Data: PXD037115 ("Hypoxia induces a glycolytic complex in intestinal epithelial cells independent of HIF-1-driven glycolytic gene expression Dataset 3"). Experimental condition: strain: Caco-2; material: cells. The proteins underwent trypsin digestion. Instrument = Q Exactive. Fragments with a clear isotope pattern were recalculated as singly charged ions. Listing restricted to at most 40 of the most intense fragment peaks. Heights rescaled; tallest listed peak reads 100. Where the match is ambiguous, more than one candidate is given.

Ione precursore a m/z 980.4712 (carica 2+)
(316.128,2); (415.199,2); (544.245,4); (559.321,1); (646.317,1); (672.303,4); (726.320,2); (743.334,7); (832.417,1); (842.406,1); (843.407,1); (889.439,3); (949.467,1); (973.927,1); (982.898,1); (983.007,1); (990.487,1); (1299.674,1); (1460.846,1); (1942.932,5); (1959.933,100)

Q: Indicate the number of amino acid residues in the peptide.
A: Length: 19 residues.

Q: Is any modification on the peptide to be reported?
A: Negative.

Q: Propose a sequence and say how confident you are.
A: SPMVEQAVQTGSADNLNAK, firm, 99%

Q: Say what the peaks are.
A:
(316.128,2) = ?; (415.199,2) = b4; (544.245,4) = b5; (559.321,1) = y5; (646.317,1) = ?; (672.303,4) = b6; (726.320,2) = b7-17; (743.334,7) = b7; (832.417,1) = y8; (842.406,1) = b8; (843.407,1) = ?; (889.439,3) = y9; (949.467,1) = ?; (973.927,1) = ?; (982.898,1) = ?; (983.007,1) = ?; (990.487,1) = y10; (1299.674,1) = ?; (1460.846,1) = ?; (1942.932,5) = ?; (1959.933,100) = ?

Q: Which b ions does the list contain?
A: b4, b5, b6, b7 and b8.